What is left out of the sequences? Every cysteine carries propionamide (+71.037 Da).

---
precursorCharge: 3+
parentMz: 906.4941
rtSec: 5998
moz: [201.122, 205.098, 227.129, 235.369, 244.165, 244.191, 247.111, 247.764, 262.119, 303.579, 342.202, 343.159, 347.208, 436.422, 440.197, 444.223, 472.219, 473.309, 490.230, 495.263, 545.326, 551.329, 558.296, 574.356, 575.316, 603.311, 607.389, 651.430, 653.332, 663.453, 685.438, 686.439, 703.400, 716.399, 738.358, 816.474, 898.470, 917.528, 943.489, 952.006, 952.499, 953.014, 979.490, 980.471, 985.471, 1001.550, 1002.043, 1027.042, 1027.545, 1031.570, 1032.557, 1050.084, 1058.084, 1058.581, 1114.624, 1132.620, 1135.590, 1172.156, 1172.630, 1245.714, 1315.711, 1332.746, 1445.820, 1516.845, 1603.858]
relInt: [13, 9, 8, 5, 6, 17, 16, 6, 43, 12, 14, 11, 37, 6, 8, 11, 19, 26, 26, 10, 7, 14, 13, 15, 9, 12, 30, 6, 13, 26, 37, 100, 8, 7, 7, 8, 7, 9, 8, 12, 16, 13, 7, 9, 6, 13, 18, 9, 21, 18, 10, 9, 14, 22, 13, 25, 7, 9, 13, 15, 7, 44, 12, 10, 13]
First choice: FGGIDILVNNASAISLTNTLETPTKK
Chance of being right: 0.99
PTMs: none; Formula: C120H201N31O40; Matched intensity: 48%; Protein match: Hydroxysteroid dehydrogenase-like protein 2 (HSDL2, A4FUZ6); Protein positions: 92-117; Species: Bos taurus; Residues the ladder does not order: F1-G2, N9-S12, P23-K26
Labelled peaks:
ion	m/z
b2	205.098
b3	262.119
internal IDI	342.202
internal GGID	343.159
b5-H2O	472.219
y4	473.309
b5	490.230
y10-NH3++	558.296
y5	574.356
a6	575.316
b6	603.311
y6	703.400
b7	716.399
y7	816.474
y8	917.528
y18-NH3++	943.489
y18++	952.006
y18++ isotope	952.499
y19++	1001.550
y19++ isotope	1002.043
y9	1031.570
y20++	1058.084
y20++ isotope	1058.581
y21++	1114.624
y10	1132.620
y22++	1172.156
y11	1245.714
y12-NH3	1315.711
y12	1332.746
y13	1445.820
y14	1516.845

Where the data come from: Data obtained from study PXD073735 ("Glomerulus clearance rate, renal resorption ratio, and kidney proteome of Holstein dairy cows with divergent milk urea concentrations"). The sample was taken from Bos taurus. The sample: strain: German Holstein; material: kidney cortex and medulla; medium: total mixed ration, 15% crude protein. The sample was digested using trypsin. Measured on Q Exactive HF.